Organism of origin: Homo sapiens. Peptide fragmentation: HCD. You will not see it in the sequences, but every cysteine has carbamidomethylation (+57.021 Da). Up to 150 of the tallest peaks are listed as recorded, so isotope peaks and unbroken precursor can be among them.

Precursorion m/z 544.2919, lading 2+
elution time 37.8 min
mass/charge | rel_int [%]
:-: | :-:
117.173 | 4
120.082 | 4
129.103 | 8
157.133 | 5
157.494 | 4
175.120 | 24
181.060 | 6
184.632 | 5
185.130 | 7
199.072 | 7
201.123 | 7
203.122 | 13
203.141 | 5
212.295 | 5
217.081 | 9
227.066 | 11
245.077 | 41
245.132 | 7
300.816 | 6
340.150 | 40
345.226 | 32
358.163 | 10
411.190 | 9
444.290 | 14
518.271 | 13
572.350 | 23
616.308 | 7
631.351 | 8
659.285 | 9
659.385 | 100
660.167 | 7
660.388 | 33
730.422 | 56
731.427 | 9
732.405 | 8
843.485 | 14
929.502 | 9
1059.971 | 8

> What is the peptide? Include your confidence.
{"EDLASQVGLR": "high"}

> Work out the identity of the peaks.
175.120 (y(1) +R), 345.226 (y(3) +GL), 444.290 (y(4) +V), 572.350 (y(5) +Q), 659.385 (y(6) +S), 730.422 (y(7) +A), 245.077 (b(2) +ED), 358.163 (b(3) +L), 227.066 (b(2)-H2O), 340.150 (b(3)-H2O), 411.190 (b(4)-H2O), 217.081 (a(2)), 157.133 (internal LA-CO), 185.130 (internal LA), 660.388 (y(6) M+1), 731.427 (y(7) M+1)

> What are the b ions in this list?
b2 and b3.

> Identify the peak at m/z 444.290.
The peak at m/z 444.290 comes from y(4), that is, the last 4 residues (VGLR), charge 1+.

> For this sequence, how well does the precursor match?
The theoretical value, m/z 544.2907, yields a relative error of +2.1 ppm.